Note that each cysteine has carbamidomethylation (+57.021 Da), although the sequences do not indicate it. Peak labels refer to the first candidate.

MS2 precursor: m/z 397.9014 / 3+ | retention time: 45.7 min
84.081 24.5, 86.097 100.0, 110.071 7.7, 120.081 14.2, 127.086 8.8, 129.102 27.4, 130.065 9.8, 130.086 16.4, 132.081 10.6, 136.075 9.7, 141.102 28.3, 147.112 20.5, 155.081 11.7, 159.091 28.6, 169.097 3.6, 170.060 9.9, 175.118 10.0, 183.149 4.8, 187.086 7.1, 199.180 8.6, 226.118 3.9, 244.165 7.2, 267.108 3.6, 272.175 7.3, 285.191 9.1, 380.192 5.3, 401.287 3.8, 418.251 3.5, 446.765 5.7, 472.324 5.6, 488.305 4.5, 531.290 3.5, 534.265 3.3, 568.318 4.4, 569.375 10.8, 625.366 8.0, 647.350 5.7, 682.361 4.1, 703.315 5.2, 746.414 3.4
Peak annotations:
* 147.112 = y1 +K
* 488.305 = y4 +ELV
* 625.366 = y5 +H
* 418.251 = y7++ +PI
* 446.765 = y8++ +G
* 129.102 = y1-H2O
* 130.086 = y1-NH3
* 531.290 = y9-NH3++
* 272.175 = a2
* 127.086 = internal-GP-CO
* 155.081 = internal-GP
* 267.108 = internal-HE
* 380.192 = internal-IHE
* 84.081 = immonium K-NH3
* 86.097 = immonium L/I
* 110.071 = immonium H
* 159.091 = immonium W
What it could be:
1. LWGPIHELVK (98%)
Modifications: none; Share of listed intensity explained: 61%; Backbone bonds with an ion: 5 of 9; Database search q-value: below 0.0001; Source protein: ATP synthase mitochondrial F1 complex assembly factor 2 (PTTT1_LOCUS33361, A0A8J9SCX5); Precursor neutral mass: 1190.682 Da

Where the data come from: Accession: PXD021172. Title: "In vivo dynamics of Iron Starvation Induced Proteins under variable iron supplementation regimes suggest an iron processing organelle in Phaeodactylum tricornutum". Sample organism: Phaeodactylum tricornutum. Experimental condition: material: cells. Enzymatic digestion was performed using trypsin. The mass spectrometer used for acquisition was Q Exactive Plus.